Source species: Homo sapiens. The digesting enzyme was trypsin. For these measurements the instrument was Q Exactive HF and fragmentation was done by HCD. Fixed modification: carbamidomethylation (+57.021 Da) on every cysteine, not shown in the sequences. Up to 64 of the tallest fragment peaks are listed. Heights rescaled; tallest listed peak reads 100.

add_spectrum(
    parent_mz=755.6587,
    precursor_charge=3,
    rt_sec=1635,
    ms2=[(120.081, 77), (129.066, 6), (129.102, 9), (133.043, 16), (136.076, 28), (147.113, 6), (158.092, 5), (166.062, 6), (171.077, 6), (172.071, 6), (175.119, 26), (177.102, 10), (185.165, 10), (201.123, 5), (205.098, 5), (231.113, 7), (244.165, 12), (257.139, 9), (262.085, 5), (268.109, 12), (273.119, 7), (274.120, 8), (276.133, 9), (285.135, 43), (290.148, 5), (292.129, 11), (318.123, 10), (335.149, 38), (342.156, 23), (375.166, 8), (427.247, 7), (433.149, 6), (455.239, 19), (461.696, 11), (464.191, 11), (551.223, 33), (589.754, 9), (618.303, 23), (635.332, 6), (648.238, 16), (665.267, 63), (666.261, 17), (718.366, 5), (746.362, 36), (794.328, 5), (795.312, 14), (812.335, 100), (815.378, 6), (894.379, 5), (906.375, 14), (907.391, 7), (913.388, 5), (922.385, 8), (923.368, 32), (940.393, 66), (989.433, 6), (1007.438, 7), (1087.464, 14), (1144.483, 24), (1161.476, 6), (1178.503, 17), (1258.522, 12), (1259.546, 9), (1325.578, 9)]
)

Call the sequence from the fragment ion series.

The precursor, m/z 755.6587 with charge state 3+, has neutral mass 2263.954 Da.

y series | from C-terminus | start H2O + H+ (19.018):
y1 175.119: +156.101 = R
y2 335.149: +160.030 = C(+57.02)
y3 464.191: +129.042 = E
y4 551.223: +87.032 = S
y5 665.267: +114.044 = N
y6 812.335: +147.068 = F
y7 940.393: +128.058 = Q
y8 1087.464: +147.071 = F
y9 1144.483: +57.019 = G
y10 1258.522: +114.039 = N
Last y ion to whole peptide (MH+): 1006.44 = an open gap

b series | from N-terminus | start H+ (1.007):
b2 285.135: +284.128 = perhaps F + H (order unknown)
b3 342.156: +57.021 = G
b4 455.239: +113.083 = L/I
b5 618.303: +163.064 = Y
b6 746.362: +128.059 = Q
b8 1007.438: +261.076 = perhaps C(+57.02) + T, or M(+15.99) + N (order unknown)
b10 1178.503: +171.065 = perhaps G + N (order unknown)
b11 1325.578: +147.075 = F

These singly charged ions give only part of the sequence: [gap 284.128]GLYQ[gap 261.076]NGFQFNSECR. Each L may be isoleucine.

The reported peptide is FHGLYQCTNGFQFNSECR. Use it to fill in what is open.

284.128: FH, 284.127 by calculation
261.076: C(+57.02)T, 261.078 by calculation
Total: 2263.953 Da calculated, 2263.954 Da from the precursor.

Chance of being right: 0.99
Fragment annotation:
- Imm-F, 120.081
- Imm-C(cam), 133.043
- Imm-Y, 136.076
- y1-NH3, 158.092
- internal NG, 172.071
- y1, 175.119
- internal GF-CO, 177.102
- internal GF, 205.098
- a2, 257.139
- internal CT, 262.085
- internal TNG, 273.119
- internal FQ, 276.133
- b2, 285.135
- internal YQ, 292.129
- y2-NH3, 318.123
- y2, 335.149
- b3, 342.156
- a4, 427.247
- internal CTNG, 433.149
- b4, 455.239
- y7-H2O(2+), 461.696
- y3, 464.191
- y4, 551.223
- b10(2+), 589.754
- b5, 618.303
- y5-NH3, 648.238
- y5, 665.267
- a6, 718.366
- b6, 746.362
- y6-H2O, 794.328
- y6-NH3, 795.312
- y6, 812.335
- y7-H2O, 922.385
- y7-NH3, 923.368
- y7, 940.393
- b8-H2O, 989.433
- b8, 1007.438
- y8, 1087.464
- y9, 1144.483
- b10-NH3, 1161.476
- b10, 1178.503
- y10, 1258.522
- b11, 1325.578